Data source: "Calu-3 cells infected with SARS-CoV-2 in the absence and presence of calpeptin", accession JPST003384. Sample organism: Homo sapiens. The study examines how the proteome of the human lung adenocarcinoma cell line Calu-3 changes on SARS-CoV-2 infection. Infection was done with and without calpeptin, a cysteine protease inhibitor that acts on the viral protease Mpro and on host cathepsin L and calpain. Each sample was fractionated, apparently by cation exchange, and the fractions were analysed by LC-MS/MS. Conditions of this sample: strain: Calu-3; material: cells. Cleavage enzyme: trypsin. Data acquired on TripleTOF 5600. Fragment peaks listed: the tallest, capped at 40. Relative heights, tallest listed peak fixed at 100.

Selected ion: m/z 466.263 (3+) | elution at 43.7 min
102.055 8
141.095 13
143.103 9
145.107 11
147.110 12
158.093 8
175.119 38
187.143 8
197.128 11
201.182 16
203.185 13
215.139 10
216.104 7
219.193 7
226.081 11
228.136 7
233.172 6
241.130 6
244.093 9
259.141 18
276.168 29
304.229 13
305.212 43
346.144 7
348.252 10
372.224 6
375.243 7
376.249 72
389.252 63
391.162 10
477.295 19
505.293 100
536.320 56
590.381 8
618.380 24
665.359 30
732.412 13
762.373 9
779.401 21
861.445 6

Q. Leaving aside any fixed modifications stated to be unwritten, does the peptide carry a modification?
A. Yes. The peptide carries the following: an iTRAQ 8-plex tag on the N-terminus.

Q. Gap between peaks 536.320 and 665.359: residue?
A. The two peaks differ by 129.039; this matches glutamate (E), residue mass 129.043.

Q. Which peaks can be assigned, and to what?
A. 175.119 -> y1 +R; 276.168 -> y2 +T; 389.252 -> y3 +L; 536.320 -> y4 +F; 665.359 -> y5 +E; 779.401 -> y6 +N; 376.249 -> b1 +(+304.21)-A; 505.293 -> b2 +E; 618.380 -> b3 +L; 732.412 -> b4 +N; 861.445 -> b5 +E; 158.093 -> y1-NH3; 259.141 -> y2-NH3; 372.224 -> y3-NH3; 762.373 -> y6-NH3; 348.252 -> a1; 477.295 -> a2; 590.381 -> a3; 187.143 -> internal LT-CO; 197.128 -> internal LT-H2O; 215.139 -> internal LT; 226.081 -> internal NE-H2O; 228.136 -> internal LN; 244.093 -> internal NE; 391.162 -> internal NEF; 102.055 -> E immonium; 305.212 -> intact tag

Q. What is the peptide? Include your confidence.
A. (+304.21)-AELNEFLTR (firm, 99%)

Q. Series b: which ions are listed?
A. b1, b2, b3, b4 and b5.

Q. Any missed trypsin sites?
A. No, none.

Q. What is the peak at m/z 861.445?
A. m/z: 861.445 | Ion: b5 | Description: the first 5 residues (AELNE), charge 1+

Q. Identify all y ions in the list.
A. y1, y2, y3, y4, y5 and y6.